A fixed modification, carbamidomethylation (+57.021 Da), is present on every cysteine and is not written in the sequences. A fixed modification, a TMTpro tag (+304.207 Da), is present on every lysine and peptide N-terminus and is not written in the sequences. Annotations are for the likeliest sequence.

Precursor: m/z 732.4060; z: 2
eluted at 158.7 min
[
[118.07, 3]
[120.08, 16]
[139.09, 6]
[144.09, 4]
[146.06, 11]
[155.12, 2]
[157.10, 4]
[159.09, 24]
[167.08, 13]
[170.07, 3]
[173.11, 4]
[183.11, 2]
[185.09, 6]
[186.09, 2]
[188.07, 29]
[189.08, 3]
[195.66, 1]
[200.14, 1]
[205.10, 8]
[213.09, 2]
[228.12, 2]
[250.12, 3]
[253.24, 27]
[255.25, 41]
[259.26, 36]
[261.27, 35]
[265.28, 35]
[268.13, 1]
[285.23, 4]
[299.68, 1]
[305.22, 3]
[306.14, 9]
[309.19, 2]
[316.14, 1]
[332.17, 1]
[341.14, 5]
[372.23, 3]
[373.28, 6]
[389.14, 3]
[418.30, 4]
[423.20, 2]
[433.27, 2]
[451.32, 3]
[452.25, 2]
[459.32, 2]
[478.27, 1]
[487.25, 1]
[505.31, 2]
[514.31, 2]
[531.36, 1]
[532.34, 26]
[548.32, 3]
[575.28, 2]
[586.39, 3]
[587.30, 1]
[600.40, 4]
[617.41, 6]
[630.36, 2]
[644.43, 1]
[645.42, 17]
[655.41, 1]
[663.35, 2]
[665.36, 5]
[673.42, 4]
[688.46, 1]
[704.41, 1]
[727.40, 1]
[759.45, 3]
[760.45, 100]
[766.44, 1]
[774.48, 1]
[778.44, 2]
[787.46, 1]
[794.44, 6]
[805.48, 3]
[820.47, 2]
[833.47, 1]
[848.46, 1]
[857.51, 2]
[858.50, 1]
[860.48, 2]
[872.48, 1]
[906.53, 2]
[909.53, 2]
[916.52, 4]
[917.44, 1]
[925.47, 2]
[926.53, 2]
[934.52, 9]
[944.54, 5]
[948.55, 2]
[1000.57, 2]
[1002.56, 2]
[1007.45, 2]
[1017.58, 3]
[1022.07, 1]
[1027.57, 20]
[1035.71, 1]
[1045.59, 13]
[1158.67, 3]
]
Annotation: 205.10 -> y1 +W, 306.14 -> y2 +T, 418.30 -> b1 +L, 532.34 -> b2 +N, 645.42 -> b3 +I, 760.45 -> b4 +D, 857.51 -> b5 +P, 944.54 -> b6 +S, 1045.59 -> b7 +T, 1158.67 -> b8 +I, 926.53 -> b6-H2O, 1027.57 -> b7-H2O, 159.09 -> imm W
Peptide matches:
#1 LNIDPSTITW - 0.99
Calculated mass: 1462.7992 Da; Mass error: -1.2 ppm; Share of listed intensity explained: 35%; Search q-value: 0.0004; From protein: Monofunctional C1-tetrahydrofolate synthase, mitochondrial (Mthfd1l, G3GU10); Taxon: Cricetulus griseus; Observed mass: 1462.797 Da; Cleavage: one end was not made by the enzyme; Residues whose order the peaks leave open: none

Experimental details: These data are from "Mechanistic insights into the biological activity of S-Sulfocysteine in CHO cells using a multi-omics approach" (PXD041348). Species sampled: Cricetulus griseus. Experimental condition: run type: fraction series; strain: CHO-K1 GS; material: cells; extract: tryptic peptides, high pH reversed-phase fraction; fraction: fraction 3. Protease for the digest: trypsin. Acquisition was done on timsTOF Pro.